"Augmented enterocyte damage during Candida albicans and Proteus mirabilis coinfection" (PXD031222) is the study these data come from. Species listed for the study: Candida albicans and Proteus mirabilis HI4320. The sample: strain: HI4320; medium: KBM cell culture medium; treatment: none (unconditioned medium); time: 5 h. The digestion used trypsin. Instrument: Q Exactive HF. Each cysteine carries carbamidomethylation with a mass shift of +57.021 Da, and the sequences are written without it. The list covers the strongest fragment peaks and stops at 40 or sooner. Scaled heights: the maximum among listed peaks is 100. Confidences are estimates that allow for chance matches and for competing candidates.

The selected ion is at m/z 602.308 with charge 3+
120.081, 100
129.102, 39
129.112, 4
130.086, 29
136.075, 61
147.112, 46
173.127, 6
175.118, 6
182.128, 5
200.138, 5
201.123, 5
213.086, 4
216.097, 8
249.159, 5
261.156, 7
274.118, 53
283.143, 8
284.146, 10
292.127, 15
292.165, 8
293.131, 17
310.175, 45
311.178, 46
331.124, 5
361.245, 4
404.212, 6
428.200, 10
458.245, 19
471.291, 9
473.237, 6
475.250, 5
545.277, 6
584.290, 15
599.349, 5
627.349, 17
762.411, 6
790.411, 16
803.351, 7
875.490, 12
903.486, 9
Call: VLREEYLVNTDYYK
Assignment confidence: near certain, 99%
Mods: none
Bonds covered: 7 of 13
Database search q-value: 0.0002
Protein match: O-antigen chain length determinant (wzz, B4F1Q0)
Observed mass: 1803.902 Da
Fragment annotation:
129.102: y1-H2O
129.112: imm(R)
130.086: y1-NH3
136.075: imm(Y)
147.112: y1
292.165: y2-H2O
310.175: y2
331.124: internal NTD
473.237: y3
599.349: a5
627.349: b5
762.411: a6
790.411: b6
803.351: y6
875.490: a7
903.486: b7